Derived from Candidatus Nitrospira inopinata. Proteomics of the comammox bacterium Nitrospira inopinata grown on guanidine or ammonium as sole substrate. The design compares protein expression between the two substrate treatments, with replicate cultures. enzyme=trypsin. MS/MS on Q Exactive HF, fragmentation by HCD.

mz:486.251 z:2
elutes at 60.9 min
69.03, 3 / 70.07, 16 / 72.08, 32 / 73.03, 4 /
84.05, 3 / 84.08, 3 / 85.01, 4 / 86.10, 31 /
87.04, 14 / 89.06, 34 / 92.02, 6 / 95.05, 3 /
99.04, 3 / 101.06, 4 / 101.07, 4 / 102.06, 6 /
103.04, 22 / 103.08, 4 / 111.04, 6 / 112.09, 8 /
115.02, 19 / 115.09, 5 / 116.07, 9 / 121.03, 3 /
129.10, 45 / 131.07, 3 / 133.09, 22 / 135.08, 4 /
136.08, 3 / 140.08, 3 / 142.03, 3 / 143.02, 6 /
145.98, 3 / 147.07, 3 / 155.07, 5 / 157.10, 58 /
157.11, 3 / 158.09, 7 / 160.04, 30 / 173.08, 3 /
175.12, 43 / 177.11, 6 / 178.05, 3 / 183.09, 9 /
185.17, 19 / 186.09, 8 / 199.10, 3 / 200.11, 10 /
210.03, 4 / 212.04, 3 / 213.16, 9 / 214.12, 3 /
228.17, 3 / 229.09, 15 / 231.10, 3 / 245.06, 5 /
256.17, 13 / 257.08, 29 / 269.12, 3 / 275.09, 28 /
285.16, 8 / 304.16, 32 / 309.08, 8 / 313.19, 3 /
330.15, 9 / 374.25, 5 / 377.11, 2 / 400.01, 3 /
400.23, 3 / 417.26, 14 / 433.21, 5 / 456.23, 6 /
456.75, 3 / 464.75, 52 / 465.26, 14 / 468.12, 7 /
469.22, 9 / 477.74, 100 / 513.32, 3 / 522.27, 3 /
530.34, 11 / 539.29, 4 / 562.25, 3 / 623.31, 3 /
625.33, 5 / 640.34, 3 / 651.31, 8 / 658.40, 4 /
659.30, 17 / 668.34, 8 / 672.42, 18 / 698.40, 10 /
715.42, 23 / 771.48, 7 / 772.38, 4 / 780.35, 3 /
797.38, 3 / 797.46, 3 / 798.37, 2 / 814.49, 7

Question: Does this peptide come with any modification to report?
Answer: Yes (carbamylation on the N-terminus).

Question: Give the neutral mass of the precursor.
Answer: Using (m/z − 1.00728) × 2, the mass is 970.487 Da.

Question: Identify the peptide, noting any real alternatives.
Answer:
1. [Carbamyl]-RLPEEER (0.85)

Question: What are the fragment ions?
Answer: precursor-NH3++ (477.74), y1 (175.12), y2 (304.16), imm. L/I (86.10), y5 (659.30), imm. P (70.07), b1 (200.11), y5++ (330.15), imm. R-NH3 (112.09), b5 (668.34), b5-NH3 (651.31), y1-NH3 (158.09), imm. E (102.06), y3 (433.21), y6 (772.38), b4 (539.29), b6-NH3 (780.35), b4-NH3 (522.27), b6 (797.38), y1-H2O (157.11), a5 (640.34), imm. E-H2O (84.05), y4 (562.25)

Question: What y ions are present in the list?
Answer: y1, y2, y3, y4, y5 and y6.

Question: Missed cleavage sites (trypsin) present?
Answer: Missed after R1; count 1.

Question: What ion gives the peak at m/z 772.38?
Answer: The identity of the m/z 772.38 peak is y6: the last 6 residues (LPEEER), charge 1+.